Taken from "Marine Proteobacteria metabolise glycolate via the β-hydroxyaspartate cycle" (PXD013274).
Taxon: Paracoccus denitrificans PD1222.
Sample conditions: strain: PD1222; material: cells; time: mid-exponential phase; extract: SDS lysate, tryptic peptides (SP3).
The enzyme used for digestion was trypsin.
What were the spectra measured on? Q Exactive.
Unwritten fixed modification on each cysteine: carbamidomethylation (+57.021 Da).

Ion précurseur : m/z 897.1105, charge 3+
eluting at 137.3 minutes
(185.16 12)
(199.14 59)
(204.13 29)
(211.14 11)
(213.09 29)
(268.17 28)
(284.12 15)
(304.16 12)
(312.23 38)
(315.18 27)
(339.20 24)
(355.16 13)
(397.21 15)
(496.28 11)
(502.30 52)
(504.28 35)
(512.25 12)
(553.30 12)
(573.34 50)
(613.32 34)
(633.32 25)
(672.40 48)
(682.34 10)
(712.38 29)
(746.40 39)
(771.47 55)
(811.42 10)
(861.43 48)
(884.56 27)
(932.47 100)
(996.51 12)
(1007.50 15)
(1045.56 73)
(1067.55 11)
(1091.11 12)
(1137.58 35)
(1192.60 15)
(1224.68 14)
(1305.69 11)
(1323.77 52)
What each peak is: 304.16: y2 +ER | 504.28: y4 +SI | 633.32: y5 +E | 746.40: y6 +L | 861.43: y7 +D | 932.47: y8 +A | 1045.56: y9 +I | 1192.60: y10 +M[Oxidation] | 496.28: b5 | 682.34: b7 +DA | 1007.50: b10-H2O | 397.21: int. DPIA
Suggested sequence: VDPIADAETIETELM[Oxidation]IADLESIER (highly likely, 90%)
Mods: oxidation on M15
Molecular formula: C114H189N27O45S
Theoretical neutral mass: 2688.3052 Da
Mass error: +1.7 ppm
Intensity explained: 34%
Cleavages seen: 10 of 23
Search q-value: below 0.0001
Protein: Ribosome-binding ATPase YchF (ychF, A1AYV4)
Residues: 120-143
Protein's organism: Paracoccus denitrificans
Neutral mass: 2688.310 Da
Order not fixed by the main ion series: V1-A5, D6-A7, E8-L14, S21-I22, E23-R24